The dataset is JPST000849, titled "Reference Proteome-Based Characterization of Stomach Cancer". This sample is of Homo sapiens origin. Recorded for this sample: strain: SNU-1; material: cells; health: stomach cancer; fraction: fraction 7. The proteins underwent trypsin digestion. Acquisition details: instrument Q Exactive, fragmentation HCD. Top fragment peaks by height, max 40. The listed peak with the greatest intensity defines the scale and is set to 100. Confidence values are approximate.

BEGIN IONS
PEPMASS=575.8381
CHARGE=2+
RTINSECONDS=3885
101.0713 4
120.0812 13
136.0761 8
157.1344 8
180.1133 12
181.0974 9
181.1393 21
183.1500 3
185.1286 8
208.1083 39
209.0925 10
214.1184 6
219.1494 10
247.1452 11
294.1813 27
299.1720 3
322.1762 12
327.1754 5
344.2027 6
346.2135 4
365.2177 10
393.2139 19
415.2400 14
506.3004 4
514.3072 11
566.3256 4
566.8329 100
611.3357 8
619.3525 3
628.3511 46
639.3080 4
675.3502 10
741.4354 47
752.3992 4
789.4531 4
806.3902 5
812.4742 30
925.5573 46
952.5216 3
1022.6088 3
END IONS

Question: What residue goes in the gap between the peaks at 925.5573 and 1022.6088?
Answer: The difference is 97.0515, which corresponds to proline (P), residue mass 97.0528.

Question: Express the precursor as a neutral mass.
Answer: M = (m/z − 1.00728) × 2 = 1149.662 Da.

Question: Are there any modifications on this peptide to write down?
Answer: Yes, namely a heavy SILAC label on R10.

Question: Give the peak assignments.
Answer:
181.1393 → y(1) +R(+6.02)
344.2027 → y(2) +Y
415.2400 → y(3) +A
514.3072 → y(4) +V
628.3511 → y(5) +N
741.4354 → y(6) +L
812.4742 → y(7) +A
925.5573 → y(8) +L
1022.6088 → y(9) +P
327.1754 → y(2)-NH3
208.1083 → b(2)-H2O
209.0925 → b(2)-NH3
322.1762 → b(3)-NH3
393.2139 → b(4)-NH3
506.3004 → b(5)-NH3
619.3525 → b(6)-H2O
952.5216 → b(9)-H2O
101.0713 → a(1)
566.8329 → p-H2O^2
157.1344 → internal LA-CO
185.1286 → internal LA
214.1184 → internal NV
299.1720 → internal ALN
136.0761 → Y immonium

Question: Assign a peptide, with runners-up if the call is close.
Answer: QPLALNVAYR(+6.02) (0.99)